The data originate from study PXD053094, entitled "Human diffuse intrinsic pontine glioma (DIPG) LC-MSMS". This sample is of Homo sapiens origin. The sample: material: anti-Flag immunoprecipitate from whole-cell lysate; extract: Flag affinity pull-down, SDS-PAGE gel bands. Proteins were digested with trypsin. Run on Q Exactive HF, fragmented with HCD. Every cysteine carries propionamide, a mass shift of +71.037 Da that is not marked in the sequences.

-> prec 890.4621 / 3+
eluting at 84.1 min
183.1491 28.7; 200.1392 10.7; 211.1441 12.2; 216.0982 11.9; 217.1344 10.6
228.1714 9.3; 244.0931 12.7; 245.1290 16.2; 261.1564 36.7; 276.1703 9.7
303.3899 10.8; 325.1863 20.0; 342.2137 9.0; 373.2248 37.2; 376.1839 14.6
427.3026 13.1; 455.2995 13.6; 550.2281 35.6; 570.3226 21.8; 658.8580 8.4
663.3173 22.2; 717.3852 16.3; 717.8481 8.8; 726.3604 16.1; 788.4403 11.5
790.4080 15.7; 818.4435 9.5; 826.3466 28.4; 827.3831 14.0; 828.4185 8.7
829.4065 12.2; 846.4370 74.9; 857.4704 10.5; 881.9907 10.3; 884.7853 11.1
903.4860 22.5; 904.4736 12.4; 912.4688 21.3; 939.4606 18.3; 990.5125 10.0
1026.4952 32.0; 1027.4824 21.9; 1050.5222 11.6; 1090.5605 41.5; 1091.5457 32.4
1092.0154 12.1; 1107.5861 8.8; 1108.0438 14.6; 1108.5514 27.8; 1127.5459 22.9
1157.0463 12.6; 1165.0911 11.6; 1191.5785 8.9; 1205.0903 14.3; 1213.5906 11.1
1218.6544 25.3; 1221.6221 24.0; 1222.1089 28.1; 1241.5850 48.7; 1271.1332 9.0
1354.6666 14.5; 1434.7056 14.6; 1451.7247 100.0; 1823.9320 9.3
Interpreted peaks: {"261.1564": "y2 +NK", "376.1839": "y3 +D", "550.2281": "y4 +C", "663.3173": "y5 +L", "939.4606": "y7 +LY", "1026.4952": "y8 +S", "1127.5459": "y9 +T", "1241.5850": "y10 +N", "1354.6666": "y11 +I", "1451.7247": "y12 +P", "726.3604": "y12²⁺", "790.4080": "y13²⁺ +K", "1823.9320": "y15 +PF", "912.4688": "y15²⁺", "1050.5222": "y17²⁺ +FE", "1108.0438": "y18²⁺ +D", "1221.6221": "y20²⁺ +NI", "1271.1332": "y21²⁺ +V", "228.1714": "b2 +KV", "342.2137": "b3 +N", "455.2995": "b4 +I", "570.3226": "b5 +D", "717.3852": "b6 +F", "846.4370": "b7 +E", "1090.5605": "b9 +PF", "1218.6544": "b10 +K", "1434.7056": "y12-NH3", "717.8481": "y12-NH3²⁺", "211.1441": "b2-NH3", "325.1863": "b3-NH3", "828.4185": "b7-H2O", "829.4065": "b7-NH3", "427.3026": "a4", "818.4435": "a7", "884.7853": "precursor-NH3³⁺", "216.0982": "internal-NT", "217.1344": "internal-PF-CO", "245.1290": "internal-PF", "276.1703": "internal-FK", "373.2248": "internal-PFK", "1108.5514": "y18²⁺ 13C"}
Best hit: KVNIDFEPFKPINTSLYLCDNK (0.99)
Formula: C122H189N29O36S
Intensity explained: 72%
Bond coverage: 18 of 21
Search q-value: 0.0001
From protein: Eukaryotic peptide chain release factor subunit 1 (ETF1, P62495)
Observed mass: 2668.364 Da
Residues the ladder does not order: P8-F9, L16-Y17, N21-K22